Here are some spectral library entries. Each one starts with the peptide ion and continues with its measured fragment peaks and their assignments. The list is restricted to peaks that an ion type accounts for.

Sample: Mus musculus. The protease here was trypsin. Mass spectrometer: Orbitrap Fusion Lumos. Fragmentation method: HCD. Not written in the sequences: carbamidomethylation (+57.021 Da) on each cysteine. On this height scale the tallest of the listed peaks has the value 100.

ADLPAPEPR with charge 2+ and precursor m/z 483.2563
175.118 23% y1
187.071 10% b2
249.637 13% y4++
272.171 40% y2
333.682 18% y6++
498.268 63% y4
569.305 21% y5
666.358 100% y6
Reliability: 99%

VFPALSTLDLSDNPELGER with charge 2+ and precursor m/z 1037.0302
120.080 14% F immonium
141.102 18% internal PA-CO
169.096 68% internal PA
219.149 26% a2
247.144 23% b2
282.181 63% internal PAL
361.182 30% y3
415.234 24% b4
500.323 24% a5
528.316 19% b5
603.318 23% y5
700.361 60% y6
814.408 63% y7
904.942 25% y17-H2O++
913.965 48% y17++
929.424 36% y8
1016.472 70% y9
1129.546 62% y10
1244.576 100% y11
1357.669 46% y12
1545.738 63% y14
Reliability: 99%

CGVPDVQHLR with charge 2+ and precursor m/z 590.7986
133.043 3% a1
175.118 11% y1
190.065 3% a2
213.087 4% internal PD
218.059 45% b2
251.149 8% internal HL
289.132 22% a3
317.127 42% b3
425.262 3% y3
432.738 34% y7++
553.323 5% y4
652.390 20% y5
767.416 7% y6
864.469 100% y7
Reliability: 99%

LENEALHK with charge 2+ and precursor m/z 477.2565
129.102 52% y1-H2O
130.086 24% y1-NH3
147.112 30% y1
215.138 100% a2
226.081 7% internal EN-H2O
243.133 48% b2
244.092 11% internal EN
251.149 12% internal LH
266.161 25% y2-H2O
284.171 58% y2
315.130 13% internal NEA
397.257 16% y3
411.711 17% y7-H2O++
468.293 21% y4
597.340 11% y5
693.373 7% y6-H2O
694.349 24% y6-NH3
711.379 98% y6
822.413 15% y7-H2O
823.404 14% y7-NH3
840.421 50% y7
Reliability: 99%